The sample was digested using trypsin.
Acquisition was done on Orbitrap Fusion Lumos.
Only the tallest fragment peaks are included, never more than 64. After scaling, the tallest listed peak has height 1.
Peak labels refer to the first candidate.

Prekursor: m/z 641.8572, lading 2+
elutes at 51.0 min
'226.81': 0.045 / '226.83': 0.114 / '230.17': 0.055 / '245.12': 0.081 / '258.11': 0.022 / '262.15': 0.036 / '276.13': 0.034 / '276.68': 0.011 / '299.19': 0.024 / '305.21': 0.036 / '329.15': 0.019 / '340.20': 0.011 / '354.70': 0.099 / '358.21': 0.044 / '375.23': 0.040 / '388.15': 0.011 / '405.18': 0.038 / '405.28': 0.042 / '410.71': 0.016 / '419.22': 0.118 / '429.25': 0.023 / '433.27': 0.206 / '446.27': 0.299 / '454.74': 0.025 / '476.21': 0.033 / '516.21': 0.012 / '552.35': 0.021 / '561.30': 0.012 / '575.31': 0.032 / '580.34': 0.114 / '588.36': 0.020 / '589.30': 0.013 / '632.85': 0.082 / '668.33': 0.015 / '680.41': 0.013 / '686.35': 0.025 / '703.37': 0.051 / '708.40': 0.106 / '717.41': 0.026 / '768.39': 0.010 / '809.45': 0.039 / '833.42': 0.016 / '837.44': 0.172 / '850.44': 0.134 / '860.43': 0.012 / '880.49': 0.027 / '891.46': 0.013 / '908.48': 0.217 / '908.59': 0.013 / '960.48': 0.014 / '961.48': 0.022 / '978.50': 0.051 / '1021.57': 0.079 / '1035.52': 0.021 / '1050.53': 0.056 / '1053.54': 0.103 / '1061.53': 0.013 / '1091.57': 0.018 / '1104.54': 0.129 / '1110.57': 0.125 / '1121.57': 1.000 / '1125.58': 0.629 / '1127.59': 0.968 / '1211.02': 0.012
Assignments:
m/z 245.12: y2-NH3+
m/z 262.15: y2+
m/z 305.21: tag ion
m/z 329.15: internal QEA
m/z 358.21: y3-NH3+
m/z 375.23: y3+
m/z 405.18: internal FQE
m/z 405.28: a1+
m/z 429.25: y4-NH3+
m/z 433.27: b1+
m/z 446.27: y4+
m/z 476.21: internal FQEA
m/z 552.35: a2+
m/z 575.31: y5+
m/z 580.34: b2+
m/z 632.85: prec-H2O++
m/z 680.41: a3+
m/z 686.35: y6-NH3+
m/z 703.37: y6+
m/z 708.40: b3+
m/z 809.45: a4+
m/z 833.42: y7-NH3+
m/z 837.44: b4+
m/z 850.44: y7+
m/z 880.49: a5+
m/z 891.46: b5-NH3+
m/z 908.48: b5+
m/z 1021.57: b6+
m/z 1091.57: b7-NH3+
Peptide: (+304.21)-QFQEALSR
Posterior probability: 99%
Precursor mass error: -0.3 ppm; Neutral mass: 1281.700 Da; Residues whose order the peaks leave open: S7-R8